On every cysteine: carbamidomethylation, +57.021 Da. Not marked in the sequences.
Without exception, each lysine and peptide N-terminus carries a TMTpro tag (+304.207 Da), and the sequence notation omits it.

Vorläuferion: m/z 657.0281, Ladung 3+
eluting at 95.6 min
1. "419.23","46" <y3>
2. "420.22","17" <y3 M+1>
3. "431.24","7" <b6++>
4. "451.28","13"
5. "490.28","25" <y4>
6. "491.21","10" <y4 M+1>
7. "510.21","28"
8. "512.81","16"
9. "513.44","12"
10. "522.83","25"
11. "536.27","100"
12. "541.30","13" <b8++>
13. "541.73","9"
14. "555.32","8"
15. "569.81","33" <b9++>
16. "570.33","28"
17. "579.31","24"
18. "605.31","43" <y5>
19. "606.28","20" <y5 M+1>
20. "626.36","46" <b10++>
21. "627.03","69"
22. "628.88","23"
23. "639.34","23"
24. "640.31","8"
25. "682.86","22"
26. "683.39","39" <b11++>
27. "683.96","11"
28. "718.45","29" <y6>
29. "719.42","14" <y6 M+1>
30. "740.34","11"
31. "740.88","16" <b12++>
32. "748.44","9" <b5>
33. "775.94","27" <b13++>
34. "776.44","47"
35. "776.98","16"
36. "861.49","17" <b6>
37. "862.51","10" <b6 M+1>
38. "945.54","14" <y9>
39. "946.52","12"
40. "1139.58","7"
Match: TVAGDLYGGLLDAPFR (prob. 0.90)
Theoretical neutral mass: 1968.0641 Da
Explained intensity: 46%
Bond coverage: 9 of 15
Protein match: Regulatory protein (KY5_5833, A0A291QGL9)
Species: Streptomyces formicae
Precursor neutral mass: 1968.062 Da
Residues whose order the peaks leave open: T1-D5, P14-R16

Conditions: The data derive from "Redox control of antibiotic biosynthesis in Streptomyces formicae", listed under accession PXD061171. Sampled organism(s): Streptomyces formicae. Sample conditions: material: whole-cell biomass; medium: SFM agar; time: 5 days growth. Proteins were cut into peptides with trypsin. Instrument: Orbitrap Eclipse (fragmentation by CID). Fragment m/z values are accurate only to about 0.5.